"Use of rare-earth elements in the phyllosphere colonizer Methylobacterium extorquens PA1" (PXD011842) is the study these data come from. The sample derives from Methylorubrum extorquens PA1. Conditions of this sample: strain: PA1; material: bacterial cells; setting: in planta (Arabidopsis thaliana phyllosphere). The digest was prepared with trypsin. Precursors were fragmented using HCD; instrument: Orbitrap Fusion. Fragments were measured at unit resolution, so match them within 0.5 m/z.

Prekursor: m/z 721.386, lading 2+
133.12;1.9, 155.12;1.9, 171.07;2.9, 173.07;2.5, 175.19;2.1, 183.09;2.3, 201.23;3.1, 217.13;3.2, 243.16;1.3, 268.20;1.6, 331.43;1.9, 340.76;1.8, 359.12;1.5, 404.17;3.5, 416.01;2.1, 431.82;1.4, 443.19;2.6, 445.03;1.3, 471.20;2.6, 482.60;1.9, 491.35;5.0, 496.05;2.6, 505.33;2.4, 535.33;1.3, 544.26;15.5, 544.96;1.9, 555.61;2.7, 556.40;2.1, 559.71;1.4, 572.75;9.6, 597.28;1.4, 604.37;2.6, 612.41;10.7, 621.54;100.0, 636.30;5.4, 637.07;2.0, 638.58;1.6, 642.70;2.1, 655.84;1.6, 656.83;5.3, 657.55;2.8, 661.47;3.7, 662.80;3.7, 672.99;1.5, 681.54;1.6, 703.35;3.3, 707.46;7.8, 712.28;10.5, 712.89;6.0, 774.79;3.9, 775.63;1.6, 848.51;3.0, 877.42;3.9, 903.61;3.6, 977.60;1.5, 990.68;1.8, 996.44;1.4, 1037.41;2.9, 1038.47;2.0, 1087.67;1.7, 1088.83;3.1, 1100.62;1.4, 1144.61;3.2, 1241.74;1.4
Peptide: EAPGPSEIGLSTKR
Confidence: 0.99
Matched intensity: 62% | Cleavages seen: 11 of 13 | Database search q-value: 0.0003 | Protein: Uncharacterized protein (Mchl_3123, B7KS76) | Protein positions: 63-76 | Taxon: Methylorubrum extorquens | Order taken from the database: E7-I8, T12-K13
Peak identities: 175.19 y1; 404.17 y3; 491.35 y4; 604.37 y5; 661.47 y6; 903.61 y8; 496.05 y9²⁺; 544.26 y10²⁺; 1144.61 y11; 572.75 y11²⁺; 621.54 y12²⁺; 656.83 y13²⁺; 201.23 b2; 612.41 y12-H2O²⁺; 183.09 b2-H2O; 173.07 a2; 712.28 prec-H2O²⁺